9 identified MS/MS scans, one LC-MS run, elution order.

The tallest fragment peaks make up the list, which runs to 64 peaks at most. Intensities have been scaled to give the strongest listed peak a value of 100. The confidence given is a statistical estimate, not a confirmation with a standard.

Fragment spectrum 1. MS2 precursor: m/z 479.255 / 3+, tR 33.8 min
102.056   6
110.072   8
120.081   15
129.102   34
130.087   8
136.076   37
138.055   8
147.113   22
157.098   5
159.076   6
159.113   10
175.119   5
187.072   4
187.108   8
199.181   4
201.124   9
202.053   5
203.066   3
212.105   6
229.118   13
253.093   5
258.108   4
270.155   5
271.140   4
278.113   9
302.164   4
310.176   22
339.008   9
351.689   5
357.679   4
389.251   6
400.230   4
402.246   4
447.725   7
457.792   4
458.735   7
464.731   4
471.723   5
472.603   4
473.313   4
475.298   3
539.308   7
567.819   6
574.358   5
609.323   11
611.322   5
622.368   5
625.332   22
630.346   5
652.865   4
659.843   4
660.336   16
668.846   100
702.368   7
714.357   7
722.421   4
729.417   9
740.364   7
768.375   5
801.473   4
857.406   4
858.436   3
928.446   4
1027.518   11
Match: VSDRQQLEAVYK
Posterior probability: 0.99
PTMs: none | Calculated mass: 1434.7467 Da
Peak assignments:
668.846  y11++
136.076  imm. Y
129.102  y1-H2O
310.176  y2
625.332  y10++
147.113  y1
660.336  y11-NH3++
609.323  y5
1027.518  b9
159.113  a2
130.087  y1-NH3
187.108  b2
714.357  b6
567.819  y9++
102.056  imm. E
357.679  b6++
659.843  y11-H2O++
203.066  int. SD

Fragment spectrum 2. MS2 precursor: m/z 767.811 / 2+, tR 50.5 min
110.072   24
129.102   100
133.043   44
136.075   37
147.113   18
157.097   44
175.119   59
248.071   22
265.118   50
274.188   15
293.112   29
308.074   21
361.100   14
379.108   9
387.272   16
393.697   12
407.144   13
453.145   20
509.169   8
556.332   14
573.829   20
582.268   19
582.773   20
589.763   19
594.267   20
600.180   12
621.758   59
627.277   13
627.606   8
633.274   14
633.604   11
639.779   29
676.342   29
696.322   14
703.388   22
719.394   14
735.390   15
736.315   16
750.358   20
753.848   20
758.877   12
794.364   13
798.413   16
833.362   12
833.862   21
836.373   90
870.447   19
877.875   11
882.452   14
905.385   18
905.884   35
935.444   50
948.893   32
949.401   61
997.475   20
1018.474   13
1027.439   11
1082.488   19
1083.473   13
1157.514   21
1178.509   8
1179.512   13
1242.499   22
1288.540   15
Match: YEC(+57.02)M(+15.99)VC(+57.02)C(+57.02)ELVR
Posterior probability: 0.99
PTMs: carbamidomethylation on C3, oxidation on M4, carbamidomethylation on C6 and carbamidomethylation on C7 | Calculated mass: 1533.6084 Da
Peak assignments:
836.373  y6
175.119  y1
621.758  y9++
265.118  a2
935.444  y7
133.043  imm. C(cam)
136.075  imm. Y
293.112  b2
676.342  y5
1242.499  y9
453.145  b3
589.763  y9-CH4SO++
1082.488  y8
387.272  y3
274.188  y2
407.144  int. C(+57.02)M(+15.99)V
1018.474  y8-CH4SO
600.180  b4
1178.509  y9-CH4SO

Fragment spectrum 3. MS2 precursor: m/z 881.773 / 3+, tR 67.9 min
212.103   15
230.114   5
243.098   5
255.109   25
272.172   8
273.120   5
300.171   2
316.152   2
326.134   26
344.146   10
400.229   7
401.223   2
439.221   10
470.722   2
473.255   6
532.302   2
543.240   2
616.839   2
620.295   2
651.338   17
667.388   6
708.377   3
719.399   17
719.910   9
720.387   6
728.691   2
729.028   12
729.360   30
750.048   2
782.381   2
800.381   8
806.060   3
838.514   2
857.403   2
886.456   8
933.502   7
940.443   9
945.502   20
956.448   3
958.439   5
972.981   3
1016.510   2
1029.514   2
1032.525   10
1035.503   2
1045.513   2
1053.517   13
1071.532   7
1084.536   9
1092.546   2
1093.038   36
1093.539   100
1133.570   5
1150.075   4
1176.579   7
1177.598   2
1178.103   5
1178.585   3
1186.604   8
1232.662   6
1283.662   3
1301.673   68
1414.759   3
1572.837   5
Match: (+42.01)-TQPSSGVDSAVGTLPATSPQSTSVQAK
Posterior probability: 0.90
PTMs: acetylation on the N-terminus | Calculated mass: 2642.3035 Da
Peak assignments:
1301.673  y13
945.502  y9
651.338  y13++
1032.525  y10
1186.604  y25++
720.387  y7
473.255  y9++
1572.837  y16
1133.570  y11
1178.103  y25-NH3++
1283.662  y13-H2O
972.981  y20++
1414.759  y14
543.240  b5
532.302  y5
1177.598  y25-H2O++

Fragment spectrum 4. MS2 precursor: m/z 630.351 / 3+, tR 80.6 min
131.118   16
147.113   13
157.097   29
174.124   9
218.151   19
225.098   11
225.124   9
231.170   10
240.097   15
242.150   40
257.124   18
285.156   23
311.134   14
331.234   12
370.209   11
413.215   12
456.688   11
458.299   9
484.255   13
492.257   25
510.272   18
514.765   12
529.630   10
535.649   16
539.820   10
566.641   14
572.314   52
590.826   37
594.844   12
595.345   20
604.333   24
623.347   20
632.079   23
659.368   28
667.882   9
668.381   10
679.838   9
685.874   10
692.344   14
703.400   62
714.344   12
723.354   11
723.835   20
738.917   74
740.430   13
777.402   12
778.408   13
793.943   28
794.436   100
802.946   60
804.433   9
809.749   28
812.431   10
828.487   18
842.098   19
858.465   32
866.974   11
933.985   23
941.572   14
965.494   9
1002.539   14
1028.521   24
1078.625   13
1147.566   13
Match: (+43.01)-LQQAAQQHIQQQLLAK
Posterior probability: 0.99
PTMs: carbamylation on the N-terminus | Calculated mass: 1888.0279 Da
Peak assignments:
794.436  y14-NH3++
738.917  y13++
703.400  y12++
802.946  y14++
242.150  int. IQ
858.465  y15-NH3++
157.097  b1
659.368  y11-NH3++
285.156  b2
595.345  y10-NH3++
218.151  y2
257.124  int. QQ
828.487  y7
941.572  y8
1078.625  y9
147.113  y1
484.255  b4
331.234  y3
413.215  b3
723.354  b12++
866.974  y15++
370.209  int. IQQ
668.381  y11++ iso1
539.820  y9++
667.882  y11++

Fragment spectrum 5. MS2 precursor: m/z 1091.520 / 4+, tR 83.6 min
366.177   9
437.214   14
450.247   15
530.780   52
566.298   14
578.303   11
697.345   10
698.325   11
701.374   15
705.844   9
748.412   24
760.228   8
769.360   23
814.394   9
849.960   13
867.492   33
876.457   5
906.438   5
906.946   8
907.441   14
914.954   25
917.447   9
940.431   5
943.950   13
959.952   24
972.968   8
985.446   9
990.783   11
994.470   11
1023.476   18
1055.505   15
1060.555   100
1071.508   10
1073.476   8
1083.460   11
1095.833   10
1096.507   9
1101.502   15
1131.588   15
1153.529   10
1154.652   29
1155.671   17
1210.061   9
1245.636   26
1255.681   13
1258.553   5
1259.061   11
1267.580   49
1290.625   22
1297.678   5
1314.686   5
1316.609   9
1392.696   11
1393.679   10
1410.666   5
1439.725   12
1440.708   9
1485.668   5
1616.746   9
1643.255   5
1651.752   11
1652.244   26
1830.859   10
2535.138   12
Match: FDNHPSQRLESVSFNQTGPYNDPPGNAFNAPSQGLQFQR at M+1
Posterior probability: 0.85
PTMs: none | Calculated mass: 4361.0275 Da
Peak assignments:
1060.555  y9
530.780  y9++
1267.580  b22++
1245.636  y11
1652.244  b30++ iso1
914.954  y17++
748.412  y6
1101.502  b30+++
1131.588  y10
450.247  y3
437.214  int. PPGNA
566.298  y10++
907.441  y17-NH3++ iso2
943.950  b16++
990.783  b27+++
994.470  b17++
578.303  y4
1392.696  y12
1651.752  b30++
1259.061  b22-NH3++
1071.508  b19++
366.177  int. PPGN
705.844  b12++
985.446  b17-H2O++
1210.061  b21++
814.394  b14-NH3++
906.946  y17-NH3++ iso1
1485.668  b27++
876.457  y7
906.438  y17-NH3++
1258.553  b22-H2O++
1643.255  b30-NH3++
1410.666  b12

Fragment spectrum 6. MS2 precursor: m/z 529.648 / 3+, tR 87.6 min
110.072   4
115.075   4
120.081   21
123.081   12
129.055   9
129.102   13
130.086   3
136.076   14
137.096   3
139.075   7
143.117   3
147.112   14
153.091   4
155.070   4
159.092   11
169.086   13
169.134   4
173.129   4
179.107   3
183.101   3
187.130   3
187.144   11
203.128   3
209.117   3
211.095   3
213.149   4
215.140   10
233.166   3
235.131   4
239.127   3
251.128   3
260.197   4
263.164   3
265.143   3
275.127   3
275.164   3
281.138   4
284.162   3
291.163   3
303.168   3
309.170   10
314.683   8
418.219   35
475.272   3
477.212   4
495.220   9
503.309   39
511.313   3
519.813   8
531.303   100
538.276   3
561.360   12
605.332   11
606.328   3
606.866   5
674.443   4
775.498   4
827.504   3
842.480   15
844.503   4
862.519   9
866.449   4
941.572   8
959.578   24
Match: RFNIPPSTLSTILK
Posterior probability: 0.99
PTMs: none | Calculated mass: 1585.9192 Da
Peak assignments:
531.303  b4
503.309  a4
418.219  b3
959.578  y9
120.081  imm. F
147.112  y1
129.102  y1-H2O
561.360  y5
187.144  y3++
215.140  int. TL
862.519  y8
314.683  b5++
519.813  y10-H2O++
941.572  y9-H2O
674.443  y6
775.498  y7
260.197  y2
130.086  y1-NH3

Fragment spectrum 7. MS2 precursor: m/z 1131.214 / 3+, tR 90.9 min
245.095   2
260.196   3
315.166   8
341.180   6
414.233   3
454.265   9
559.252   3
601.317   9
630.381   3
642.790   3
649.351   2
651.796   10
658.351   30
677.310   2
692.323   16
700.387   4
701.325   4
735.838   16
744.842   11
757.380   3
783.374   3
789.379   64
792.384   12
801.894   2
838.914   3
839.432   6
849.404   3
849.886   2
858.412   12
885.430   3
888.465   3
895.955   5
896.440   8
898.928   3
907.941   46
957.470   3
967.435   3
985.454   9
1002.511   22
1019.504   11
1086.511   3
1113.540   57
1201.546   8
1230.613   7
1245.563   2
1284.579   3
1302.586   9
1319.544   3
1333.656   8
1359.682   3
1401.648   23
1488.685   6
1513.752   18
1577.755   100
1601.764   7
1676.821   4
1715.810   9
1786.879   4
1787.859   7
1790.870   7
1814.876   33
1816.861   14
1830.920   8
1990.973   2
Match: RLSATEPSDEDTVSLNVPM(+15.99)SNIMEEEQIIK
Posterior probability: 0.98
PTMs: oxidation on M19 | Calculated mass: 3390.6171 Da
Peak assignments:
1577.755  y13
789.379  y13++
907.941  b17++
1814.876  b17
658.351  b6
1401.648  b13
1513.752  y13-CH4SO
735.838  b14-H2O++
692.323  b13-H2O++
858.412  b16++
792.384  b15-H2O++
744.842  b14++
1019.504  y8
651.796  b12++
1715.810  b16
1302.586  b12
1201.546  b11
315.166  int. SLN
1333.656  y11
1790.870  y15
1601.764  b15
1488.685  b14
701.325  b13++
1786.879  a17
1676.821  y14
559.252  int. PM(+15.99)SNI
260.196  y2
898.928  b17-H2O++
642.790  b12-H2O++
757.380  y13-CH4SO++
630.381  y5
838.914  y14++
957.470  b9
1086.511  b10
888.465  y7
414.233  int. VSLN
1284.579  b12-H2O
849.404  b16-H2O++
849.886  b16-NH3++
1990.973  y17
245.095  int. PM(+15.99)

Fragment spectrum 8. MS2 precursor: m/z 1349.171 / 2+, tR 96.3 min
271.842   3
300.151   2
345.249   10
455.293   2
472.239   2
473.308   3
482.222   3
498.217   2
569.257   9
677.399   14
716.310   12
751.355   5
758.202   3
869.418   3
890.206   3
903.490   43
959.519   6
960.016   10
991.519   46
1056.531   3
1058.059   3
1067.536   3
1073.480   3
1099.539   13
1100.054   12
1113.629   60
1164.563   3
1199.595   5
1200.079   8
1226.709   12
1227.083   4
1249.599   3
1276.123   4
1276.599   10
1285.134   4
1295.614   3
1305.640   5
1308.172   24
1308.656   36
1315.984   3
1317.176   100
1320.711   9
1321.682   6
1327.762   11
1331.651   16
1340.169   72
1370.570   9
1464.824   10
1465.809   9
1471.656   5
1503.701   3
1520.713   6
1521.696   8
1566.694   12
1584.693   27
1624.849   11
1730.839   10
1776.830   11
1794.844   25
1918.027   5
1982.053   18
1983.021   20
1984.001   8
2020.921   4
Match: EGLAESEPM(+15.99)IC(+57.02)HTLPLPEGFQVVK
Posterior probability: 0.99
PTMs: oxidation on M9 and carbamidomethylation on C11 | Calculated mass: 2696.3190 Da
Peak assignments:
1340.169  p-H2O++
1113.629  y10
991.519  y17++
903.490  y8
1584.693  b14
1794.844  b16
1982.053  y17
677.399  y6
1099.539  y19++
716.310  b7
1226.709  y11
1566.694  b14-H2O
1776.830  b16-H2O
1624.849  y14
1327.762  y12
1730.839  b16-CH4SO
1464.824  y13
960.016  y17-CH4SO++ iso1
345.249  y3
1370.570  b12
569.257  b6-H2O
959.519  y17-CH4SO++
1520.713  b14-CH4SO
1918.027  y17-CH4SO
1199.595  y21++
2020.921  b18
1276.123  b23++
482.222  b5-H2O
473.308  y4
1073.480  b10
300.151  b3

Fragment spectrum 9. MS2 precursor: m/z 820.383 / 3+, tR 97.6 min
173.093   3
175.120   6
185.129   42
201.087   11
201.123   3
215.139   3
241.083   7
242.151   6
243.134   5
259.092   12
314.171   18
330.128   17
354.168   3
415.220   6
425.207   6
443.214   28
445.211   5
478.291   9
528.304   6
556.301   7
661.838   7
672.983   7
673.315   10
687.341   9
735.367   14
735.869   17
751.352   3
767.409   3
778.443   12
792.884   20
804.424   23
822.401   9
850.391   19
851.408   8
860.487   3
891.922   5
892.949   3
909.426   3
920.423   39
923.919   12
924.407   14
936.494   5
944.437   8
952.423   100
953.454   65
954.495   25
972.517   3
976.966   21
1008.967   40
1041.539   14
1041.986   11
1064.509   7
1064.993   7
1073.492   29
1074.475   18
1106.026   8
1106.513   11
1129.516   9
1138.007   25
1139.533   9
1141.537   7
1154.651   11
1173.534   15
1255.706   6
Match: IAEELGM(+15.99)DDFTASNGWLDRFR
Posterior probability: 0.99
PTMs: oxidation on M7 | Calculated mass: 2458.1223 Da
Peak assignments:
952.423  y16++
185.129  b2
1008.967  y17++
920.423  y16-CH4SO++
1073.492  y18++
443.214  b4
1138.007  y19++
976.966  y17-CH4SO++
792.884  y13++
850.391  y14++
314.171  b3
735.869  y12++ iso1
330.128  int. AEE
1173.534  y20++
735.367  y12++
923.919  y15++
259.092  int. EE
201.087  int. AE
1129.516  y19-NH3++
478.291  y3
1141.537  y20-CH4SO++
661.838  y11++
556.301  b5
1064.993  y18-NH3++
241.083  int. EE-H2O
415.220  a4
425.207  b4-H2O
528.304  a5
175.120  y1
243.134  int. EL
173.093  int. TA
215.139  int. EL-CO

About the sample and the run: The sample was prepared from Homo sapiens. The sample: strain: U2OS; treatment: hydroxyurea; time: 2 h; extract: His10-SUMO-2 conjugate purification (denaturing). The enzyme used for digestion was trypsin. Frag. method: HCD.